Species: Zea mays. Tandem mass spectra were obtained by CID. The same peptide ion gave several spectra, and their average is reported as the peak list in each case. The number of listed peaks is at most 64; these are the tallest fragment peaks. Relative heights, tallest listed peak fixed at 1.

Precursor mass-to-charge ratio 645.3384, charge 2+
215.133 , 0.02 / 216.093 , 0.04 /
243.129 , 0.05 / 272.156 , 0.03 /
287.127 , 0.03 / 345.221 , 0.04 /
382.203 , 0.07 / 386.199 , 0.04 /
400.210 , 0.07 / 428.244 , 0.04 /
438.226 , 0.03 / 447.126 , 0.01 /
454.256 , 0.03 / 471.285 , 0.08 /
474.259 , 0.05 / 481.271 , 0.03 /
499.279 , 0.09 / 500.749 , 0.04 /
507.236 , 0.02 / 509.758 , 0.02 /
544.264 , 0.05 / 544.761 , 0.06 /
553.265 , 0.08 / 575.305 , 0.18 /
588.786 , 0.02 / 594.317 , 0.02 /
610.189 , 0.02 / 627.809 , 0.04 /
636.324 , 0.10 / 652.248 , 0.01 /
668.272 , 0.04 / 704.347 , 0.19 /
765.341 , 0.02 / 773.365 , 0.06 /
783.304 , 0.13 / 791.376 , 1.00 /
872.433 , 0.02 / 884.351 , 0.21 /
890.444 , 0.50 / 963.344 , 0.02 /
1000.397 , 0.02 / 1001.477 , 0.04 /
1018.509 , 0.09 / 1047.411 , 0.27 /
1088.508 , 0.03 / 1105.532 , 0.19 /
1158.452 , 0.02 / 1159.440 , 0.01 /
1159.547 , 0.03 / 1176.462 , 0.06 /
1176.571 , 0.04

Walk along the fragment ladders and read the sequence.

For precursor m/z 645.3384 and charge 2+: neutral mass 1288.662 Da.

Beginning at water plus a proton (19.018), read the y ions from the C-terminus:
y? 345.221: +326.203 = residues left unassigned
y? 474.259: +129.038 = E
y? 575.305: +101.046 = T
y? 704.347: +129.042 = E
y? 791.376: +87.029 = S
y? 890.444: +99.068 = V
y? 1018.509: +128.065 = Q
y? 1105.532: +87.023 = S
y? 1176.571: +71.039 = A
Going from the last y ion to the whole peptide (MH+): 113.10 = L/I

In the b series, reading runs from the N-terminus and begins at a proton (1.007):
b? 272.156: +271.149 = residues left unassigned
b? 400.210: +128.054 = Q
b? 499.279: +99.069 = V

These steps get as far as LASQVSETE{326.203}, leaving the gaps open. Leu and Ile weigh the same, so both are written L.

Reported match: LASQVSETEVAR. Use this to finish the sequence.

326.203: VAR, 326.207 by calculation
Calculated mass 1288.662 Da; observed 1288.662 Da.

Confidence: firm
Ions assigned: 791.376 y7; 890.444 y8; 1105.532 y10; 704.347 y6; 575.305 y5; 636.324 precursor-H2O²⁺; 1018.509 y9; 499.279 b5; 471.285 a5; 553.265 y10²⁺; 382.203 b4-H2O; 400.210 b4; 773.365 y7-H2O; 544.761 y10-NH3²⁺; 544.264 y10-H2O²⁺; 474.259 y4; 216.093 int SQ; 345.221 y3; 1176.571 y11; 500.749 y9-H2O²⁺; 1001.477 y9-NH3; 386.199 int ASQV; 272.156 b3; 481.271 b5-H2O; 287.127 int ASQ; 1159.547 y11-NH3; 1088.508 y10-NH3; 872.433 y8-H2O; 509.758 y9²⁺; 588.786 y11²⁺